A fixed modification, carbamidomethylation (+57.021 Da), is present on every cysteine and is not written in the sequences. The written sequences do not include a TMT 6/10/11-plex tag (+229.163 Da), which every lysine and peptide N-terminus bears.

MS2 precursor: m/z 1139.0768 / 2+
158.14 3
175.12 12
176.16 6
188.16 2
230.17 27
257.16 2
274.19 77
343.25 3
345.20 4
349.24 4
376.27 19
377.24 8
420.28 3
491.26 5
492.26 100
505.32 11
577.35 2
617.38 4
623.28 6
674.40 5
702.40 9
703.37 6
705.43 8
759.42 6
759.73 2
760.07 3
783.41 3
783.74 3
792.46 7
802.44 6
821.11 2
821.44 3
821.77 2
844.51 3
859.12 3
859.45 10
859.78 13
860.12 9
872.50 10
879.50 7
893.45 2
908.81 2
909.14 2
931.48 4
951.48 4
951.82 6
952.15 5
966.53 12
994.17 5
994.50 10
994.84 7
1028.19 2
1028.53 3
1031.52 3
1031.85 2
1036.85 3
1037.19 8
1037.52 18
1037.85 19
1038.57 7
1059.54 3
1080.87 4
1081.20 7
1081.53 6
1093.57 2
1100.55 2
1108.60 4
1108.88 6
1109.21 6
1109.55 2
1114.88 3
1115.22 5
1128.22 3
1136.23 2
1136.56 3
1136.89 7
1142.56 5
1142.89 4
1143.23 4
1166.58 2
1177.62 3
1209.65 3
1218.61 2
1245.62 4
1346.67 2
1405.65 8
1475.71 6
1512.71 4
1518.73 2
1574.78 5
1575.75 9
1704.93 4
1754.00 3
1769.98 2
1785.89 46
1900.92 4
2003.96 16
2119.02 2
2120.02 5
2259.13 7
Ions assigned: 175.12: y1 | 274.19: y2 | 703.37: y7 | 802.44: y8 | 931.48: y9 | 1059.54: y10 | 1245.62: y11 | 1405.65: y12 | 1518.73: y13 | 1575.75: y14 | 1785.89: y16 | 893.45: y16++ | 1900.92: y17 | 377.24: b1 | 492.26: b2 | 702.40: b4 | 759.42: b5 | 872.50: b6 | 1218.61: b8 | 1346.67: b9 | 1475.71: b10 | 1574.78: b11 | 2003.96: b16 | 257.16: y2-NH3 | 349.24: a1 | 674.40: a4 | 844.51: a6 | 230.17: cleaved tag
Possible sequences:
* FDPIGICWQEVGSGLDVR | 0.99
Calculated monoisotopic mass: 2276.1462 Da
Intensity explained: 51%
Backbone bonds with an ion: 12 of 17
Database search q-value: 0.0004
Organism: Nematostella vectensis
Residues the ladder does not order: P3-I4, G12-D16

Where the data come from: The sample originates from Nematostella vectensis. Conditions of this sample: material: decellularized mesoglea (extracellular matrix). Proteins were subjected to digestion with trypsin. Data acquired on Q Exactive.